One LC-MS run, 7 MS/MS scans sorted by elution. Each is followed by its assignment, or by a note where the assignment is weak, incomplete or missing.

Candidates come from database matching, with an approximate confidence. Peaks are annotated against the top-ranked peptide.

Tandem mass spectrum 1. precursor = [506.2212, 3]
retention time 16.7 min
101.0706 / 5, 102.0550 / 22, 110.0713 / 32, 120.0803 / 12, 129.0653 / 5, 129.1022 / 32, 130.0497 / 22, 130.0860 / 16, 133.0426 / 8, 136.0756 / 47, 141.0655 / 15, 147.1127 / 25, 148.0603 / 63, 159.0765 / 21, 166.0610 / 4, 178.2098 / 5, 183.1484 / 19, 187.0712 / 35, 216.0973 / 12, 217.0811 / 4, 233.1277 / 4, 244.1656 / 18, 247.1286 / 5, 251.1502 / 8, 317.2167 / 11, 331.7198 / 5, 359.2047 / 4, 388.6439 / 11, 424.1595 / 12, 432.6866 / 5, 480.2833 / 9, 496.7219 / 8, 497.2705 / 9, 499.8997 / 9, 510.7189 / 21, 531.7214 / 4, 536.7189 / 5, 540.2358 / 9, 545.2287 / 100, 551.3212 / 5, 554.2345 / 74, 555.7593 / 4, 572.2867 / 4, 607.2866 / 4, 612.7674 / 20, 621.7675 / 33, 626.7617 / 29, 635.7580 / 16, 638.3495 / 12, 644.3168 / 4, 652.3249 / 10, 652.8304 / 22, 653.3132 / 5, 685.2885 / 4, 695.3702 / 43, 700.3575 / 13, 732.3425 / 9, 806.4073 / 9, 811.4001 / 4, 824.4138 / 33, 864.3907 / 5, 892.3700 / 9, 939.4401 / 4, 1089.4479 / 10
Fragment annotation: none
Peptide matches: no confident match

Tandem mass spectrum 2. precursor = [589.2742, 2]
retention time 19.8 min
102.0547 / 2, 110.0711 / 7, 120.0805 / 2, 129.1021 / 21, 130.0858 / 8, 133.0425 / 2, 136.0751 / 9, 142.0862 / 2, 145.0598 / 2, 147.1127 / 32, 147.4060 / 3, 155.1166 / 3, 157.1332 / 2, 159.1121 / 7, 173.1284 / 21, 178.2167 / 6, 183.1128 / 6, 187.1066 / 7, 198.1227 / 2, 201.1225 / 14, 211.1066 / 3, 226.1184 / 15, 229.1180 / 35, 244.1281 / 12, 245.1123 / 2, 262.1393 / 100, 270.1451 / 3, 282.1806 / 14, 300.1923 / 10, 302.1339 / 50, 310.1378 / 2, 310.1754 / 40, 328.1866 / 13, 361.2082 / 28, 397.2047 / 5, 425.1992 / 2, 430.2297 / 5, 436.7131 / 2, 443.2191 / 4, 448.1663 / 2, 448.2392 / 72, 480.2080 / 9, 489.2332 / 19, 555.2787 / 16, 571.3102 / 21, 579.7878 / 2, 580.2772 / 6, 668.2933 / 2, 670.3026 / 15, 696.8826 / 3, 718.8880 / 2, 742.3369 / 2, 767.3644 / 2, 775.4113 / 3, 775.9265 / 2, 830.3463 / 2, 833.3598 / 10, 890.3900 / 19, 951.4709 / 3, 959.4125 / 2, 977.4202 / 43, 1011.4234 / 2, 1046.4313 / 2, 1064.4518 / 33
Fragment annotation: none
Peptide matches: unknown

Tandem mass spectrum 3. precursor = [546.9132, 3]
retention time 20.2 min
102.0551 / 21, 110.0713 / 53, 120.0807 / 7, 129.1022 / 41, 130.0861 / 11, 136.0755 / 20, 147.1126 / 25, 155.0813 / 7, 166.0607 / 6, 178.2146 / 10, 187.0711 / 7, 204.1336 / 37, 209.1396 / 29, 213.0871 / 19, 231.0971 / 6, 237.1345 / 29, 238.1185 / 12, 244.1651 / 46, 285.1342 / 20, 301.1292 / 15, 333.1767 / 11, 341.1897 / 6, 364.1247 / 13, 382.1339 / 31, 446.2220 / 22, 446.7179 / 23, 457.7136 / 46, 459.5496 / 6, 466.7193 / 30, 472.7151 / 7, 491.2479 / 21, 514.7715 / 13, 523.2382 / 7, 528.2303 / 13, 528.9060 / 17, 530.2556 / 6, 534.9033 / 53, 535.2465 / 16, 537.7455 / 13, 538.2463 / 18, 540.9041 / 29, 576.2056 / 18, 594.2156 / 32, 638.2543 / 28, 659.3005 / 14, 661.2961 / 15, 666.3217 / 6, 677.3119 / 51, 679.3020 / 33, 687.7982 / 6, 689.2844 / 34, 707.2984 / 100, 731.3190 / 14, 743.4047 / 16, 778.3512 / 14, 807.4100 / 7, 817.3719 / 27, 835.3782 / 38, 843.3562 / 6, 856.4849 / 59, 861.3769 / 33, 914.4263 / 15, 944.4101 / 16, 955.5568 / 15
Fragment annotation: none
Peptide matches: unknown

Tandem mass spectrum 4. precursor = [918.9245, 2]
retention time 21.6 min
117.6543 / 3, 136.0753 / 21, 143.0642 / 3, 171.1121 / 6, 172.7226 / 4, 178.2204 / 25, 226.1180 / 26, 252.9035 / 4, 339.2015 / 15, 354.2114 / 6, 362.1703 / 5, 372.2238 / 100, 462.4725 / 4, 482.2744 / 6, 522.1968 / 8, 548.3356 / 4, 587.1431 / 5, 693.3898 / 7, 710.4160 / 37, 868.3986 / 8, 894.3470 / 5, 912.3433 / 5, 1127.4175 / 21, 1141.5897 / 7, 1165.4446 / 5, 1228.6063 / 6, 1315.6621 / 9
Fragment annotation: 136.0753 [immonium Y], 171.1121 [a2], 226.1180 [int QP], 339.2015 [int QPL], 354.2114 [y3-H2O], 362.1703 [b3], 372.2238 [y3], 482.2744 [y4-H2O], 522.1968 [b4], 693.3898 [y6-NH3], 710.4160 [y6], 868.3986 [y15^2], 894.3470 [b8-H2O], 912.3433 [b8], 1127.4175 [b10], 1141.5897 [y10], 1228.6063 [y11], 1315.6621 [y12]
Peptide matches: {"TPYC[+57.0215]SSSESQPLQPQK": "secure, 99%"}
Modified residues: carbamidomethylation on C4

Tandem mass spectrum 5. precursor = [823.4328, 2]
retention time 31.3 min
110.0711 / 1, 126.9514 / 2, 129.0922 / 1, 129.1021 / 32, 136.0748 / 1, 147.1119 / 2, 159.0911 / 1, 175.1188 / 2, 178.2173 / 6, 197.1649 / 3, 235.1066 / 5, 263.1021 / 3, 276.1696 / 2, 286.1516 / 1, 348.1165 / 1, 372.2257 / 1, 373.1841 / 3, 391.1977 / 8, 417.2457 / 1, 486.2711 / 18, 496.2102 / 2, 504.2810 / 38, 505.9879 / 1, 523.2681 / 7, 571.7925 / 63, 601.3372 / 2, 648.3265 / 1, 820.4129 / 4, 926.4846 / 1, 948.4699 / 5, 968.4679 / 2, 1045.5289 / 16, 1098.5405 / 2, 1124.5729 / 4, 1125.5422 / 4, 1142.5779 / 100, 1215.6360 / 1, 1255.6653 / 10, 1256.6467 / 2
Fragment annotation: 175.1188 [y1], 235.1066 [a2], 263.1021 [b2], 276.1696 [int FK], 286.1516 [y2-H2O], 373.1841 [b3-H2O], 391.1977 [b3], 486.2711 [b4-H2O], 504.2810 [b4], 523.2681 [y11^2], 571.7925 [y12^2], 601.3372 [b5], 648.3265 [y6], 820.4129 [y8], 948.4699 [y10], 1045.5289 [y11], 1124.5729 [y12-H2O], 1125.5422 [y12-NH3], 1142.5779 [y12], 1255.6653 [y13]
Peptide matches: {"DFKLPPGATAATATER": "secure, 99%"}
Modified residues: none

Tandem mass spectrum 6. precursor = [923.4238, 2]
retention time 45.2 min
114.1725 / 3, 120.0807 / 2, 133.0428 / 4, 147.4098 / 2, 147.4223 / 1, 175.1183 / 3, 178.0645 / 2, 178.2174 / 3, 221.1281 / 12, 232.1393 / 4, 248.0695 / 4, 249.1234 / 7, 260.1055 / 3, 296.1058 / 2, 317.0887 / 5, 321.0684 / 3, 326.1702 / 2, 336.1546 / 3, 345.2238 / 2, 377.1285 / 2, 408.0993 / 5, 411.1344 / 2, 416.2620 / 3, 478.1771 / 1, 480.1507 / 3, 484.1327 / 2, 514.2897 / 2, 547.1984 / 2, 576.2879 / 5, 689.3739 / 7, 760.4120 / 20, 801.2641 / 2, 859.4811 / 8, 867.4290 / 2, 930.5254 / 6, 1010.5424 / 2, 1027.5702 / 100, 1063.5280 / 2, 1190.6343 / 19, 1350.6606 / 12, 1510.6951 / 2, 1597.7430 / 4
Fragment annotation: 120.0807 [immonium F], 133.0428 [immonium C(cam)], 175.1183 [y1], 221.1281 [a2], 232.1393 [y2], 248.0695 [int SC[+57.0215]], 249.1234 [b2], 321.0684 [int C[+57.0215]C[+57.0215]], 336.1546 [b3], 345.2238 [y3], 408.0993 [int SC[+57.0215]C[+57.0215]], 416.2620 [y4], 478.1771 [b4-H2O], 484.1327 [int C[+57.0215]C[+57.0215]Y], 514.2897 [y10^2], 576.2879 [y5], 689.3739 [y6], 760.4120 [y7], 801.2641 [b6-H2O], 859.4811 [y8], 930.5254 [y9], 1010.5424 [y10-NH3], 1027.5702 [y10], 1190.6343 [y11], 1350.6606 [y12], 1510.6951 [y13], 1597.7430 [y14]
Peptide matches: {"TFSC[+57.0215]C[+57.0215]YPAVALC[+57.0215]ALGR": "secure, 99%"}
Modified residues: carbamidomethylation on C4, carbamidomethylation on C5 and carbamidomethylation on C12

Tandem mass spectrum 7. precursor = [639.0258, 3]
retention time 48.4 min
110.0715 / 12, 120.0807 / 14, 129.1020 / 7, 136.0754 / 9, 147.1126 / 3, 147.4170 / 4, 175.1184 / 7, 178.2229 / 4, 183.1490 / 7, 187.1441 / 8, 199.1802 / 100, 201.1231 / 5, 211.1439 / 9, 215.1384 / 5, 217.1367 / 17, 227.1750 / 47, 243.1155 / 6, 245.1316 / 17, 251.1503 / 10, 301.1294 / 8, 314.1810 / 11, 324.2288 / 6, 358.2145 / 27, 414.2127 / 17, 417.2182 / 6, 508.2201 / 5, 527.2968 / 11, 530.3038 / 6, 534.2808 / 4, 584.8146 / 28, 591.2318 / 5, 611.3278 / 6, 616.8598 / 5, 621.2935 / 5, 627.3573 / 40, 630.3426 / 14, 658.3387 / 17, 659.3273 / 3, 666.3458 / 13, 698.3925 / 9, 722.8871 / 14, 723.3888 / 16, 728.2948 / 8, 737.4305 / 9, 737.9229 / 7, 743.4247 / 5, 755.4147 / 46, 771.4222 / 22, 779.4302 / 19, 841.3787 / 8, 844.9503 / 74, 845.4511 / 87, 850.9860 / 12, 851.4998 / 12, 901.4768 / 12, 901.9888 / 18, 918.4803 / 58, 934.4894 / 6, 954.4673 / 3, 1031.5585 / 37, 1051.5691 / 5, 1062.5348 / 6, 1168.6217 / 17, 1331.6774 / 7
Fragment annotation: 110.0715 [immonium H], 136.0754 [immonium Y], 175.1184 [y1], 183.1490 [int PI-CO], 199.1802 [a2], 211.1439 [int PI], 217.1367 [int IM-CO], 227.1750 [b2], 245.1316 [int IM], 251.1503 [int HL], 301.1294 [int YH], 314.1810 [y5^2], 358.2145 [b3], 414.2127 [int LYH], 417.2182 [y3], 527.2968 [int ILYH], 530.3038 [y4], 584.8146 [y10^2], 627.3573 [y5], 666.3458 [y11^2], 698.3925 [y6], 722.8871 [y12^2], 723.3888 [y12^2+i], 755.4147 [y7], 779.4302 [y13^2], 844.9503 [y14^2], 845.4511 [y14^2+i], 918.4803 [y8], 1031.5585 [y9], 1168.6217 [y10], 1331.6774 [y11]
Peptide matches: {"IIMILYHLYGAPIQNR": "secure, 99%"}
Modified residues: none

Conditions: Recorded for this sample: run type: standard; material: synthetic tryptic peptide pool. Fragmentation: HCD; instrument: Orbitrap Fusion ETD. Source: synthetic peptides.